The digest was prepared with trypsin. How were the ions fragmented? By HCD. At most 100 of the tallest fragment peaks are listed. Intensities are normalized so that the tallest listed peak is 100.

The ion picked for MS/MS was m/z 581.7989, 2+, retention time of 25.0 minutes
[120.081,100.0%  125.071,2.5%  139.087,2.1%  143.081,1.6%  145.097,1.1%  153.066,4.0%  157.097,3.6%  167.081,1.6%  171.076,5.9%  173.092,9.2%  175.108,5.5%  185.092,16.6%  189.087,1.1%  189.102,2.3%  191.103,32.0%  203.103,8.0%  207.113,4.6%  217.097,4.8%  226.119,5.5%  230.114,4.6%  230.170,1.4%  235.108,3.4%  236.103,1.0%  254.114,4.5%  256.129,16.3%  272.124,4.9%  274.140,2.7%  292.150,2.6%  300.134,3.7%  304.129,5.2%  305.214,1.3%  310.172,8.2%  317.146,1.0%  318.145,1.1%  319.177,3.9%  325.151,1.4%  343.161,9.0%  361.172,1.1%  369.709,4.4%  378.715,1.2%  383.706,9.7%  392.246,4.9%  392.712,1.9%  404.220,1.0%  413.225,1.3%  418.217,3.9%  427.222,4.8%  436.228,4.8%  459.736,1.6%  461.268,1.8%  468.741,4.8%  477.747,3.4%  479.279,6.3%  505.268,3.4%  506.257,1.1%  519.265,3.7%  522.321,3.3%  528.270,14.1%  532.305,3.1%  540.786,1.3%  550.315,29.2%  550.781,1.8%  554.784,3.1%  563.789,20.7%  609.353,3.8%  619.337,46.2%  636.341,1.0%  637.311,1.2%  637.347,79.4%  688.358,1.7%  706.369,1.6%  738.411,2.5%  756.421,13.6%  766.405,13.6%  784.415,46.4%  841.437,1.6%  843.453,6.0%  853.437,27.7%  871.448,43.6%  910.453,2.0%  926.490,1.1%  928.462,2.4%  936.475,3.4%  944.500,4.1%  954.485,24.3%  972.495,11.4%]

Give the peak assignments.
191.103,y2
292.150,y3
392.246,b1
479.279,b2
550.315,b3
637.347,b4
784.415,b5
871.448,b6
972.495,b7
173.092,y2-18
274.140,y3-18
361.172,y4-18
461.268,b2-18
532.305,b3-18
619.337,b4-18
766.405,b5-18
853.437,b6-18
954.485,b7-18
522.321,a3
609.353,a4
756.421,a5
843.453,a6
944.500,a7
171.076,int. ST-18
175.108,int. TT-28
185.092,int. TT-18
189.087,int. ST
203.103,int. TT
207.113,int. SF-28
217.097,int. SF-18
235.108,int. SF
120.081,Imm-F
305.214,intact tag

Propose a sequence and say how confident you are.
[TMTpro]-SSASFSTTA
Confidence in the match: 99%

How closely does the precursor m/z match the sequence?
The calculated m/z is 581.7992, so the error is -0.5 ppm.